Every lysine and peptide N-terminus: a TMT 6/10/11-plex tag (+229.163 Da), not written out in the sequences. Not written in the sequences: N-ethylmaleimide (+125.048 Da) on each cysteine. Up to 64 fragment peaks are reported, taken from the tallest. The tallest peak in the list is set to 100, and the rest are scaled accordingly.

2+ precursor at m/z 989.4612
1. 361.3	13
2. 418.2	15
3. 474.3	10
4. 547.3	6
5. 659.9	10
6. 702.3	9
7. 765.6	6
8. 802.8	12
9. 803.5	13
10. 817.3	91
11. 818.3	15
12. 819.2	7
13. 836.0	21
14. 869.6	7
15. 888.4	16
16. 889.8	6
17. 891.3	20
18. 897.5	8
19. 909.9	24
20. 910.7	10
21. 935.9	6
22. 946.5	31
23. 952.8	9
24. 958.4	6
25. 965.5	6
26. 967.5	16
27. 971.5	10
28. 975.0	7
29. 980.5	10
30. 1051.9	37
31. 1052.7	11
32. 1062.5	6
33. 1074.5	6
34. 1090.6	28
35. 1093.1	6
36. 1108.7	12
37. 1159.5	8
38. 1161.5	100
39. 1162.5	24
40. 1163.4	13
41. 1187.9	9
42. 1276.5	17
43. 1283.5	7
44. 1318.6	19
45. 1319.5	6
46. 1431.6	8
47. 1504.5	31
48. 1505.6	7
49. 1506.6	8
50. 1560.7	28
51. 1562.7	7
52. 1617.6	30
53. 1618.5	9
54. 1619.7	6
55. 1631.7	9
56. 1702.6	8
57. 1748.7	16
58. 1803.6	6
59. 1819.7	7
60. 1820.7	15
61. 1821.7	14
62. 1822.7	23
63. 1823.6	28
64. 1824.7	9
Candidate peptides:
1. MLCDSWCIEAATR: firm
PTMs: only the fixed ones
Precursor error: +4.1 ppm
Bonds covered: 12 of 12
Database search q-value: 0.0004
Protein's organism: Mus musculus
Neutral mass: 1976.908 Da
Order taken from the database: none
Peak labels:
418.2,y4
547.3,y5
888.4,y7
1074.5,y8
1161.5,y9
1276.5,y10
1504.5,y11
1617.6,y12
361.3,b1
474.3,b2
702.3,b3
817.3,b4
1090.6,b6
1318.6,b7
1431.6,b8
1560.7,b9
1631.7,b10
1702.6,b11
1803.6,b12
1062.5,a6
980.5,p-H2O^2
818.3,b4 13C
1162.5,y9 13C
1319.5,b7 13C
1505.6,y11 13C
1618.5,y12 13C

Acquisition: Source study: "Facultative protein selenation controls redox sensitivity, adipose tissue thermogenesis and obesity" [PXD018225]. Sample organism: Mus musculus. Peptides were generated by digestion with trypsin. MS instrument: LTQ Orbitrap Velos | fragmentation: CID. MS2 resolution: low (0.5 m/z tolerance).